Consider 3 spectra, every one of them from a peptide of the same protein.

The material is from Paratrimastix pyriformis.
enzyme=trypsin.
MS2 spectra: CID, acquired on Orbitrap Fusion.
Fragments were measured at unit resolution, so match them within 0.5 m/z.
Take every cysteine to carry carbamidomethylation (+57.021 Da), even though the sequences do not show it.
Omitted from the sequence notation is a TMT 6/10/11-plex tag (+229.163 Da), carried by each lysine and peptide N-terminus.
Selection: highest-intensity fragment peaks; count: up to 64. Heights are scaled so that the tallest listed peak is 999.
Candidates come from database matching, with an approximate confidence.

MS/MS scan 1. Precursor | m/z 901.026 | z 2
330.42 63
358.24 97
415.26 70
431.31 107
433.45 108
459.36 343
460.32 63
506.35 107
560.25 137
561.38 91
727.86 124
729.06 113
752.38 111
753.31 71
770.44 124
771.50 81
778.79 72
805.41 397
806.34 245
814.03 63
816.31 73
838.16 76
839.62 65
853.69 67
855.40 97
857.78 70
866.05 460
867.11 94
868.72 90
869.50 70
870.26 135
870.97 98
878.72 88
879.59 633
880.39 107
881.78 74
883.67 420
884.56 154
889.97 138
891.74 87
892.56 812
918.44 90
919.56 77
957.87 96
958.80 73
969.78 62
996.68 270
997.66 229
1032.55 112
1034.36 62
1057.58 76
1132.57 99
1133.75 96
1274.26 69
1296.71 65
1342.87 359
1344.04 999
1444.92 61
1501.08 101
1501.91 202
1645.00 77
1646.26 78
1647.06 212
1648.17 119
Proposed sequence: AGTPLTLLPTTYPAR, probability 0.99
Ions assigned: 330.42 a2+, 358.24 b2+, 431.31 a3+, 459.36 b3+, 460.32 b3+ M+1, 506.35 y4+, 752.38 b6-H2O+, 770.44 b6+, 805.41 y7+, 806.34 y7+ M+1, 883.67 b7+, 884.56 b7+ M+1, 918.44 y8+, 996.68 b8+, 1132.57 y10+, 1342.87 y12+, 1501.08 y14+

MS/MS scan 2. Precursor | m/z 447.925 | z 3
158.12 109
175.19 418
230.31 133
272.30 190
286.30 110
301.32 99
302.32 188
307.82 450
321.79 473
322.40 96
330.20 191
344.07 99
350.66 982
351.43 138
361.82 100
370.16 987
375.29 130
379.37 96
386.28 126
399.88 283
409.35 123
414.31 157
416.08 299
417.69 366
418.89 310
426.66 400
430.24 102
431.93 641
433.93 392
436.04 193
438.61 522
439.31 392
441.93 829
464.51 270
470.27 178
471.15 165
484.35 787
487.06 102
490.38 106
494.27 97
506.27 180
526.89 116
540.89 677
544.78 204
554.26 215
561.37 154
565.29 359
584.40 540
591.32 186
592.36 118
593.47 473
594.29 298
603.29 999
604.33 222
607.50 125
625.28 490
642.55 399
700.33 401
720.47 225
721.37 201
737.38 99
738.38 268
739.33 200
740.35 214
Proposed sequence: RGGAAPPMLSR, probability 0.99
Ions assigned: 158.12 y1-NH3+, 175.19 y1+, 286.30 b4++, 302.32 y5++, 321.79 b5++, 350.66 y6++, 370.16 b6++, 375.29 y3+, 386.28 b1+ or y7++, 484.35 b8++, 506.27 y4+, 540.89 b9++, 584.40 b10++, 603.29 y5+, 604.33 y5+ M+1, 642.55 b5+, 700.33 y6+

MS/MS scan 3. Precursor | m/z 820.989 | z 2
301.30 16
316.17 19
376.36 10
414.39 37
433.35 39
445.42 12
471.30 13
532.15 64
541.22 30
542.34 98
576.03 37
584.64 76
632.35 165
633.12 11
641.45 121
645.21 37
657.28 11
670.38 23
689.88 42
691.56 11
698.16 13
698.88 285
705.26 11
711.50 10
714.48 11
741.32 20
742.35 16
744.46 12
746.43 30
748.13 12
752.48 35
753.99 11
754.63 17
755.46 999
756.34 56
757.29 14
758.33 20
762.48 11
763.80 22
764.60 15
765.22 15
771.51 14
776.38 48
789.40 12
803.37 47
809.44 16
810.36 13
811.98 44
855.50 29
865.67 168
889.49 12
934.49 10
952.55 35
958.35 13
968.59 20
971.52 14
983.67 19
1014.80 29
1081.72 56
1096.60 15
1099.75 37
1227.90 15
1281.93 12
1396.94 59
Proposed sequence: AIGAPLISESIDIL, probability 0.99
Ions assigned: 414.39 b2+, 542.34 b4+, 752.48 b6+, 758.33 y7-H2O+, 776.38 y7+, 811.98 precursor-H2O++, 865.67 b7+, 952.55 b8+, 1099.75 y10+, 1396.94 b12+

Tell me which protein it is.
E3 ubiquitin-protein ligase HERC2 (PAPYR_6903, A0ABQ8UH86).